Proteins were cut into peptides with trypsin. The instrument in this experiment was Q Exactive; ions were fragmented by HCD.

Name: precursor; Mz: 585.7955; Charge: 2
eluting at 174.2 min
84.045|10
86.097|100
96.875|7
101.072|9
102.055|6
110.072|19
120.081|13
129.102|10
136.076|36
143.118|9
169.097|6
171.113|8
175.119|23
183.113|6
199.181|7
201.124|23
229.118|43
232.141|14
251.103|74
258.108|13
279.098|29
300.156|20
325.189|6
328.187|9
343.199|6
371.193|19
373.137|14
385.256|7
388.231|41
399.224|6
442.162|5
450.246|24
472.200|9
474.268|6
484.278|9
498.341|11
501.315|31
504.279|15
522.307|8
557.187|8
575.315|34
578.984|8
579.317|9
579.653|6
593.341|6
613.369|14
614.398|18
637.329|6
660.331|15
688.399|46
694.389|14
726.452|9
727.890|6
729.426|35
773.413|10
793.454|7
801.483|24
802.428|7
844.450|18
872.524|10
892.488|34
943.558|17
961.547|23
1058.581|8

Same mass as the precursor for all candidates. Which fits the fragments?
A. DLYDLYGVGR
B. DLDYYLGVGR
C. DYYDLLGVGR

Result: C, DYYDLLGVGR. b and y ions matched to peaks: 4 for A, 5 for B and 10 for C.

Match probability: 0.99
Annotation:
mz,ion
86.097,L/I immonium
136.076,Y immonium
143.118,internal LG-28
171.113,internal LG
175.119,y_1
201.124,internal DL-28
229.118,internal DL
232.141,y_2
251.103,a_2
279.098,b_2
388.231,y_4
399.224,internal DLLG
442.162,b_3
501.315,y_5
557.187,b_4
614.398,y_6
729.426,y_7
892.488,y_8